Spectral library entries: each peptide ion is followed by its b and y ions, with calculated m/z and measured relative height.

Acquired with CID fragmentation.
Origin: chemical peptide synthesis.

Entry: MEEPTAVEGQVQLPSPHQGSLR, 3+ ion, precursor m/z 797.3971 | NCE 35
261.090 12 b2
288.203 1 y2
349.191 2 y6++
375.235 1 y3
390.133 25 b3
397.717 5 y7++
432.257 3 y4
441.233 2 y8++
487.186 1 b4
489.759 33 y9++
546.301 18 y10++
560.315 5 y5
588.233 3 b5
610.331 10 y11++
659.271 25 b6
659.865 25 y12++
697.374 5 y6
752.405 59 y14++
758.339 33 b7
794.427 1 y7
816.926 100 y15++
881.459 3 y8
887.382 11 b8
944.403 3 b9
978.512 37 y9
1008.478 1 b19++
1072.462 4 b10
1091.596 7 y10
1108.536 2 b21++
1130.072 22 y21++
1171.530 4 b11
1219.654 3 y11
1299.589 4 b12
1318.723 1 y12
1412.673 5 b13
1446.781 1 y13
1503.803 1 y14
1509.725 1 b14
1596.757 1 b15
1632.845 1 y15
1830.869 1 b17

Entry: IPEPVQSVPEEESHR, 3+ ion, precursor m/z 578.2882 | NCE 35
175.119 2 y1
200.109 1 y3++
211.144 4 b2
264.630 1 y4++
312.178 2 y2
329.151 3 y5++
340.187 7 b3
393.672 1 y6++
399.210 6 y3
437.239 2 b4
442.199 100 y7++
491.733 5 y8++
528.253 12 y4
535.249 17 y9++
536.308 6 b5
599.278 8 y10++
648.813 2 y11++
657.295 14 y5
664.366 8 b6
697.339 80 y12++
751.398 21 b7
761.860 29 y13++
779.873 2 b14++
786.338 8 y6
810.387 42 y14++
850.467 40 b8
883.390 79 y7
947.520 1 b9
982.459 1 y8
1069.491 1 y9
1076.562 1 b10
1197.549 1 y10
1205.605 1 b11
1334.647 1 b12
1393.671 1 y12

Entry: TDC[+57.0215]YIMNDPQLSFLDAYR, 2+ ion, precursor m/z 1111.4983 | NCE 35
338.182 3 y2
377.113 3 b3
409.219 10 y3
524.246 18 y4
540.176 7 b4
605.317 1 y10++
637.330 15 y5
653.260 19 b5
719.852 1 y12++
784.300 38 b6
784.399 38 y6
785.372 20 y13++
841.914 2 y14++
871.431 54 y7
898.343 6 b7
923.446 3 y15++
984.515 17 y8
1013.370 29 b8
1209.626 100 y10
1238.482 5 b10
1324.653 34 y11
1351.566 16 b11
1438.598 44 b12
1438.696 44 y12
1569.737 42 y13
1585.666 3 b13
1682.821 13 y14
1698.750 5 b14
1813.777 3 b15
1845.884 1 y15
1884.814 2 b16